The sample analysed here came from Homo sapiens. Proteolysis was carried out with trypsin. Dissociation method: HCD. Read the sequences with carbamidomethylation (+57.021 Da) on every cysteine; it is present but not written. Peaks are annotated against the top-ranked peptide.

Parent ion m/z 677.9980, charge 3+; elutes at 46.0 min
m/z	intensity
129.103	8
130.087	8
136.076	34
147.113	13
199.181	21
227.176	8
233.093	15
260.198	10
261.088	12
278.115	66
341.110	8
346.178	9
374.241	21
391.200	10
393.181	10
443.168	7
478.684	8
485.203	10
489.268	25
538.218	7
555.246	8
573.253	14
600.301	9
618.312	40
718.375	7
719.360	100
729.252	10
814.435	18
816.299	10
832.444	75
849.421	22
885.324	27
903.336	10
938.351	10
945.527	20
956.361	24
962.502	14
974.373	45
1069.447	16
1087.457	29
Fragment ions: 147.11: y_1, 260.20: y_2, 374.24: y_3, 489.27: y_4, 618.31: y_5, 719.36: y_6, 832.44: y_7, 945.53: y_8, 816.30: b_8, 903.34: b_9, 974.37: b_10, 1087.46: b_11, 129.10: y_1-H2O, 130.09: y_1-NH3, 600.30: y_5-H2O, 814.44: y_7-H2O, 885.32: b_9-H2O, 956.36: b_10-H2O, 1069.45: b_11-H2O, 199.18: internal LI-CO, 227.18: internal LI, 485.20: internal PSQGD
Putative peptide: SPSQGDEDSALILTQ(deam)DNLK
Reliability: 99%
Mods: deamidation on Q15; Elemental formula: C84H138N22O36; Theoretical neutral mass: 2030.9644 Da; Precursor mass error: +3.8 ppm; Intensity explained: 67%; Bonds covered: 11 of 18; Source protein: Phosphatidylinositol-3-phosphate phosphatase MTMR7 (MTMR7, Q9Y216); Taxon: Homo sapiens